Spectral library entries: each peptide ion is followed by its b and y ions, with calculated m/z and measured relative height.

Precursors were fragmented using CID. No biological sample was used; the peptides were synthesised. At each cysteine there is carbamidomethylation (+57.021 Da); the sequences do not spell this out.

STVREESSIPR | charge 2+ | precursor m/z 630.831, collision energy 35
peak_mz=272.172; intensity=419; label=y2
peak_mz=287.153; intensity=64; label=b5(2+)
peak_mz=351.674; intensity=16; label=b6(2+)
peak_mz=385.256; intensity=81; label=y3
peak_mz=409.206; intensity=81; label=y7(2+)
peak_mz=438.707; intensity=32; label=b8(2+)
peak_mz=444.257; intensity=322; label=b4
peak_mz=472.288; intensity=145; label=y4
peak_mz=487.257; intensity=161; label=y8(2+)
peak_mz=495.249; intensity=32; label=b9(2+)
peak_mz=536.791; intensity=274; label=y9(2+)
peak_mz=543.775; intensity=161; label=b10(2+)
peak_mz=559.320; intensity=983; label=y5
peak_mz=573.299; intensity=322; label=b5
peak_mz=587.315; intensity=210; label=y10(2+)
peak_mz=688.362; intensity=483; label=y6
peak_mz=702.342; intensity=532; label=b6
peak_mz=789.374; intensity=64; label=b7
peak_mz=817.405; intensity=693; label=y7
peak_mz=876.406; intensity=274; label=b8
peak_mz=973.506; intensity=129; label=y8
peak_mz=989.490; intensity=999; label=b9
peak_mz=1086.543; intensity=226; label=b10

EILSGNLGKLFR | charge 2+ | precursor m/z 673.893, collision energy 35
peak_mz=243.134; intensity=97; label=b2
peak_mz=322.187; intensity=125; label=y2
peak_mz=356.218; intensity=28; label=b3
peak_mz=424.261; intensity=14; label=y7(2+)
peak_mz=435.271; intensity=236; label=y3
peak_mz=443.250; intensity=14; label=b4
peak_mz=452.772; intensity=83; label=y8(2+)
peak_mz=496.288; intensity=291; label=y9(2+)
peak_mz=500.271; intensity=14; label=b5
peak_mz=552.830; intensity=999; label=y10(2+)
peak_mz=563.366; intensity=83; label=y4
peak_mz=586.837; intensity=14; label=b11(2+)
peak_mz=609.372; intensity=125; label=y11(2+)
peak_mz=614.314; intensity=42; label=b6
peak_mz=620.388; intensity=430; label=y5
peak_mz=727.398; intensity=42; label=b7
peak_mz=733.472; intensity=153; label=y6
peak_mz=847.515; intensity=111; label=y7
peak_mz=904.536; intensity=333; label=y8
peak_mz=912.515; intensity=28; label=b9
peak_mz=991.568; intensity=458; label=y9
peak_mz=1025.599; intensity=55; label=b10
peak_mz=1104.652; intensity=236; label=y10
peak_mz=1172.667; intensity=42; label=b11

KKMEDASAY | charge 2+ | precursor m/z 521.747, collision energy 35
peak_mz=182.081; intensity=500; label=y1
peak_mz=253.118; intensity=270; label=y2
peak_mz=257.197; intensity=60; label=b2
peak_mz=340.150; intensity=80; label=y3
peak_mz=352.176; intensity=70; label=b6(2+)
peak_mz=388.238; intensity=140; label=b3
peak_mz=395.692; intensity=110; label=b7(2+)
peak_mz=411.187; intensity=80; label=y4
peak_mz=431.210; intensity=769; label=b8(2+)
peak_mz=457.700; intensity=10; label=y8(2+)
peak_mz=632.307; intensity=280; label=b5
peak_mz=655.257; intensity=40; label=y6
peak_mz=703.344; intensity=390; label=b6
peak_mz=786.297; intensity=60; label=y7
peak_mz=790.376; intensity=619; label=b7
peak_mz=861.413; intensity=999; label=b8
peak_mz=914.392; intensity=160; label=y8

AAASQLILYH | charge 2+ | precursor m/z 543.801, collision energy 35
peak_mz=156.077; intensity=50; label=y1
peak_mz=214.119; intensity=50; label=b3
peak_mz=301.151; intensity=130; label=b4
peak_mz=319.140; intensity=300; label=y2
peak_mz=393.729; intensity=20; label=y6(2+)
peak_mz=429.209; intensity=110; label=b5
peak_mz=432.224; intensity=999; label=y3
peak_mz=437.245; intensity=40; label=y7(2+)
peak_mz=472.764; intensity=230; label=y8(2+)
peak_mz=508.282; intensity=50; label=y9(2+)
peak_mz=655.377; intensity=639; label=b7
peak_mz=658.392; intensity=340; label=y5
peak_mz=768.461; intensity=160; label=b8
peak_mz=786.451; intensity=140; label=y6
peak_mz=873.483; intensity=200; label=y7
peak_mz=931.525; intensity=90; label=b9
peak_mz=944.520; intensity=190; label=y8

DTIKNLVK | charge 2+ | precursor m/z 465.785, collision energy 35
peak_mz=147.113; intensity=250; label=y1
peak_mz=217.082; intensity=104; label=b2
peak_mz=246.181; intensity=104; label=y2
peak_mz=357.747; intensity=270; label=y6(2+)
peak_mz=359.265; intensity=62; label=y3
peak_mz=392.732; intensity=21; label=b7(2+)
peak_mz=408.271; intensity=999; label=y7(2+)
peak_mz=473.308; intensity=229; label=y4
peak_mz=572.304; intensity=62; label=b5
peak_mz=601.403; intensity=645; label=y5
peak_mz=685.388; intensity=270; label=b6
peak_mz=714.487; intensity=354; label=y6
peak_mz=784.456; intensity=375; label=b7

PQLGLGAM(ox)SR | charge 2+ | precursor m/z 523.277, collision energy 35
peak_mz=226.119; intensity=500; label=b2
peak_mz=262.151; intensity=30; label=y2
peak_mz=339.203; intensity=270; label=b3
peak_mz=396.224; intensity=60; label=b4
peak_mz=409.186; intensity=60; label=y3
peak_mz=474.750; intensity=50; label=y9(2+)
peak_mz=480.223; intensity=80; label=y4
peak_mz=509.308; intensity=190; label=b5
peak_mz=537.245; intensity=460; label=y5
peak_mz=566.330; intensity=30; label=b6
peak_mz=637.367; intensity=20; label=b7
peak_mz=650.329; intensity=110; label=y6
peak_mz=707.350; intensity=619; label=y7
peak_mz=784.402; intensity=10; label=b8
peak_mz=820.435; intensity=999; label=y8
peak_mz=948.493; intensity=40; label=y9

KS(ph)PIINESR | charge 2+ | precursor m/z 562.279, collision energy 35
peak_mz=175.119; intensity=20; label=y1
peak_mz=262.151; intensity=130; label=y2
peak_mz=296.101; intensity=230; label=b2
peak_mz=391.194; intensity=50; label=y3
peak_mz=414.732; intensity=80; label=y7(2+)
peak_mz=498.232; intensity=40; label=y8(2+)
peak_mz=505.237; intensity=470; label=y4
peak_mz=506.237; intensity=80; label=b4
peak_mz=618.321; intensity=170; label=y5
peak_mz=619.321; intensity=60; label=b5
peak_mz=731.405; intensity=20; label=y6
peak_mz=733.364; intensity=20; label=b6
peak_mz=828.457; intensity=999; label=y7
peak_mz=862.407; intensity=60; label=b7
peak_mz=949.439; intensity=10; label=b8
peak_mz=995.456; intensity=90; label=y8

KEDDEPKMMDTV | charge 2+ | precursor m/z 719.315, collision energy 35
peak_mz=219.134; intensity=42; label=y2
peak_mz=258.145; intensity=42; label=b2
peak_mz=373.172; intensity=104; label=b3
peak_mz=421.698; intensity=21; label=b7(2+)
peak_mz=465.201; intensity=62; label=y4
peak_mz=487.218; intensity=62; label=b8(2+)
peak_mz=488.199; intensity=375; label=b4
peak_mz=533.233; intensity=83; label=y9(2+)
peak_mz=552.739; intensity=83; label=b9(2+)
peak_mz=590.747; intensity=83; label=y10(2+)
peak_mz=596.242; intensity=229; label=y5
peak_mz=610.252; intensity=603; label=b10(2+)
peak_mz=617.241; intensity=416; label=b5
peak_mz=655.268; intensity=500; label=y11(2+)
peak_mz=660.776; intensity=999; label=b11(2+)
peak_mz=821.390; intensity=520; label=y7
peak_mz=842.389; intensity=208; label=b7
peak_mz=950.432; intensity=291; label=y8
peak_mz=973.430; intensity=125; label=b8
peak_mz=1065.459; intensity=229; label=y9
peak_mz=1104.470; intensity=125; label=b9
peak_mz=1180.486; intensity=104; label=y10
peak_mz=1219.497; intensity=146; label=b10
peak_mz=1309.529; intensity=208; label=y11

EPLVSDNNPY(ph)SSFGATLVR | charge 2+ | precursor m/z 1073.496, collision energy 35
peak_mz=387.271; intensity=30; label=y3
peak_mz=439.255; intensity=20; label=b4
peak_mz=488.319; intensity=100; label=y4
peak_mz=559.356; intensity=40; label=y5
peak_mz=616.378; intensity=160; label=y6
peak_mz=639.300; intensity=30; label=y11(2+)
peak_mz=641.314; intensity=10; label=b6
peak_mz=753.343; intensity=10; label=y13(2+)
peak_mz=755.357; intensity=10; label=b7
peak_mz=763.446; intensity=130; label=y7
peak_mz=810.856; intensity=20; label=y14(2+)
peak_mz=850.478; intensity=90; label=y8
peak_mz=854.372; intensity=70; label=y15(2+)
peak_mz=869.400; intensity=80; label=b8
peak_mz=903.907; intensity=90; label=y16(2+)
peak_mz=937.510; intensity=130; label=y9
peak_mz=960.449; intensity=30; label=y17(2+)
peak_mz=1008.975; intensity=30; label=y18(2+)
peak_mz=1180.540; intensity=40; label=y10
peak_mz=1209.482; intensity=10; label=b10
peak_mz=1277.593; intensity=999; label=y11
peak_mz=1296.514; intensity=10; label=b11
peak_mz=1383.546; intensity=10; label=b12
peak_mz=1391.635; intensity=160; label=y12
peak_mz=1505.678; intensity=100; label=y13
peak_mz=1530.615; intensity=10; label=b13
peak_mz=1620.705; intensity=90; label=y14
peak_mz=1658.673; intensity=20; label=b15
peak_mz=1707.737; intensity=210; label=y15
peak_mz=1806.806; intensity=10; label=y16
peak_mz=1971.874; intensity=20; label=b18

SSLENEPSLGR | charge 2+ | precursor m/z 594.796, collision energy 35
peak_mz=175.071; intensity=37; label=b2
peak_mz=232.140; intensity=195; label=y2
peak_mz=288.155; intensity=37; label=b3
peak_mz=329.680; intensity=24; label=y6(2+)
peak_mz=345.224; intensity=61; label=y3
peak_mz=386.701; intensity=24; label=y7(2+)
peak_mz=417.198; intensity=85; label=b4
peak_mz=432.257; intensity=61; label=y4
peak_mz=451.222; intensity=24; label=y8(2+)
peak_mz=507.764; intensity=524; label=y9(2+)
peak_mz=529.309; intensity=999; label=y5
peak_mz=531.241; intensity=97; label=b5
peak_mz=551.280; intensity=97; label=y10(2+)
peak_mz=658.352; intensity=183; label=y6
peak_mz=660.284; intensity=329; label=b6
peak_mz=757.336; intensity=24; label=b7
peak_mz=772.395; intensity=317; label=y7
peak_mz=844.368; intensity=49; label=b8
peak_mz=901.437; intensity=183; label=y8
peak_mz=957.452; intensity=183; label=b9
peak_mz=1014.474; intensity=61; label=b10

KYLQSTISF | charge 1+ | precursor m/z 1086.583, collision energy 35
peak_mz=405.250; intensity=50; label=b3
peak_mz=533.308; intensity=60; label=b4
peak_mz=620.340; intensity=80; label=b5
peak_mz=682.341; intensity=40; label=y6
peak_mz=721.388; intensity=110; label=b6
peak_mz=795.425; intensity=40; label=y7
peak_mz=834.472; intensity=999; label=b7
peak_mz=921.504; intensity=380; label=b8
peak_mz=958.488; intensity=10; label=y8